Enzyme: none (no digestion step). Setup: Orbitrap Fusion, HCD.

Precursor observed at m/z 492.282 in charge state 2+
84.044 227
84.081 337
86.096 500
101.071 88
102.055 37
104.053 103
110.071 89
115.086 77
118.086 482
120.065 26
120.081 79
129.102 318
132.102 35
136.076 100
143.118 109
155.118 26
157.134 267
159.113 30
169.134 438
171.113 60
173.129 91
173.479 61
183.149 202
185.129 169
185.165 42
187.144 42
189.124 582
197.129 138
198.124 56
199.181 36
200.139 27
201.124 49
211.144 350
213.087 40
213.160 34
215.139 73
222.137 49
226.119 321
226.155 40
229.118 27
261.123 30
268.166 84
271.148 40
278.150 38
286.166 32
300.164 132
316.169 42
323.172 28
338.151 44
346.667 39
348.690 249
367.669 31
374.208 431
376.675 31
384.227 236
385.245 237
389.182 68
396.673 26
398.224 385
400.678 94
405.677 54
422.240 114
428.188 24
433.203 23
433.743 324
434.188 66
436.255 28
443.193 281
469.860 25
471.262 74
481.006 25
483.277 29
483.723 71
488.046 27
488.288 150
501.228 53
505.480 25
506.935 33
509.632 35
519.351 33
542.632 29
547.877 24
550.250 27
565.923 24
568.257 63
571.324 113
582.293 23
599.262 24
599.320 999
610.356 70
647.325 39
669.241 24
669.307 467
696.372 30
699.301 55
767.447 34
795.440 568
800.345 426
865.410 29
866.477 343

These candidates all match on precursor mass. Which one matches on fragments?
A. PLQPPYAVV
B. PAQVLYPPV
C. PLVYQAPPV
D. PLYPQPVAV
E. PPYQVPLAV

Option: D; peptide: PLYPQPVAV. Number of matched b and y ions: 5 for A, 3 for B, 4 for C, 11 for D and 4 for E.

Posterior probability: 0.99
Ions assigned:
599.320: b5
189.124: y2
795.440: b7
86.096: imm L/I
118.086: y1
374.208: b3
211.144: b2
866.477: b8
385.245: y4
84.044: imm Q-17
183.149: a2
422.240: int. PQPV
571.324: a5
136.076: imm Y
101.071: imm Q
268.166: int. PVA
471.262: b4
610.356: y6
389.182: int. YPQ
171.113: y2-18
767.447: a7
696.372: b6
483.277: prec-18^2
323.172: int. PQP
582.293: b5-17